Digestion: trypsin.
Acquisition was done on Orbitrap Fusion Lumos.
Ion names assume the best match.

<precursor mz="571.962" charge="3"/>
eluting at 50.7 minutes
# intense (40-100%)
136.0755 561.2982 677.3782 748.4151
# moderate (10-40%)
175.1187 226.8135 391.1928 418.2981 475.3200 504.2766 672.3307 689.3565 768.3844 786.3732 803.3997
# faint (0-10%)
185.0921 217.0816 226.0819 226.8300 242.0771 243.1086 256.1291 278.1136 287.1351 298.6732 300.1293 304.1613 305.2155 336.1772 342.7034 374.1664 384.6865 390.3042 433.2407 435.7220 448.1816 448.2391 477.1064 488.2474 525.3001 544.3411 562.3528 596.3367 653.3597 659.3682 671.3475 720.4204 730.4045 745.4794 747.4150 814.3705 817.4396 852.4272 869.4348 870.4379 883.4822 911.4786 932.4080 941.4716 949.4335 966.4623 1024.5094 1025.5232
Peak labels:
y1 +R	175.1187
y2 +E	304.1613
y3 +S	391.1928
y4 +L	504.2766
y5 +G	561.2982
y6 +Q	689.3565
y7 +N	803.3997
y8 +Y	966.4623
b1 +[TMTpro]-I	418.2981
b2 +G	475.3200
b3 +S	562.3528
b4 +D	677.3782
b5 +A	748.4151
b6 +Y	911.4786
b7 +N	1025.5232
y2-NH3	287.1351
y3-NH3	374.1664
y6-H2O	671.3475
y6-NH3	672.3307
y6-H2O(2+)	336.1772
y7-NH3	786.3732
y8-NH3	949.4335
b3-H2O	544.3411
b4-H2O	659.3682
b5-H2O	730.4045
a1	390.3042
a5	720.4204
a6	883.4822
SE internal	217.0816
NQ internal	243.1086
YN internal	278.1136
NQG internal	300.1293
Imm-Y	136.0755
tag ion	305.2155
Best candidate: [TMTpro]-IGSDAYNQGLSER - 99%
Formula: C66[13C]7H117N19[15N]2O26
Bond coverage: 12 of 12
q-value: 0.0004
Neutral mass: 1712.864 Da
Residues the ladder does not order: none